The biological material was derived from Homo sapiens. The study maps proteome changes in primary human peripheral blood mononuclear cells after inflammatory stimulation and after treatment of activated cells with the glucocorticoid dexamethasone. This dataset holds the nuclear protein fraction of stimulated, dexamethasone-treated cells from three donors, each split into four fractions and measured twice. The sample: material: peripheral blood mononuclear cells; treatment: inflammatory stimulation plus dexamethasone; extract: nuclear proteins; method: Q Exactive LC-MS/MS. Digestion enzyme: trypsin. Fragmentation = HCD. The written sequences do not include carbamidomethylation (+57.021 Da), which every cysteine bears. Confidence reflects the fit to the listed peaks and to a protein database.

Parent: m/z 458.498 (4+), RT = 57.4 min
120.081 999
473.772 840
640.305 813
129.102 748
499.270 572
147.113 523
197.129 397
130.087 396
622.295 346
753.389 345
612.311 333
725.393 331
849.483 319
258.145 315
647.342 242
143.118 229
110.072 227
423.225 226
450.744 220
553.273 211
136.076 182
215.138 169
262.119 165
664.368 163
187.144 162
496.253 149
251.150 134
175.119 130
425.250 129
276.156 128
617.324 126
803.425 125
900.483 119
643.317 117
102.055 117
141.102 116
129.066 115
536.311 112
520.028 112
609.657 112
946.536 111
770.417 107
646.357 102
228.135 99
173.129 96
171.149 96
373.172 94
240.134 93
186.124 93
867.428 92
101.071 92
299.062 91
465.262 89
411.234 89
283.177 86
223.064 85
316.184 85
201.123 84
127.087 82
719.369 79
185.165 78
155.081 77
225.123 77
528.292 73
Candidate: EIDRGSLNPGKQLFEK
P(correct): 90%
Competing matches: none found
Elemental formula: C80H131N23O26
Calculated mass: 1829.9636 Da
Share of listed intensity explained: 62%
Species: Homo sapiens
Order not fixed by the main ion series: E1-N8, G10-K11
Peak labels: 147.113 y1, 276.156 y2, 423.225 y3, 536.311 y4, 664.368 y5, 849.483 y7, 425.250 y7++, 946.536 y8, 473.772 y8++, 316.184 y8+++, 129.102 y1-H2O, 130.087 y1-NH3, 258.145 y2-H2O, 646.357 y5-H2O, 647.342 y5-NH3, 465.262 y8-NH3++, 225.123 b2-H2O, 496.253 b4-H2O, 553.273 b5-H2O, 640.305 b6-H2O, 753.389 b7-H2O, 867.428 b8-H2O, 102.055 a1, 215.138 a2, 127.087 int(PG-CO), 155.081 int(PG), 173.129 int(SL-CO), 186.124 int(GK), 201.123 int(SL), 228.135 int(LN), 283.177 int(PGK), 411.234 int(PGKQ), 101.071 imm(Q), 120.081 imm(F)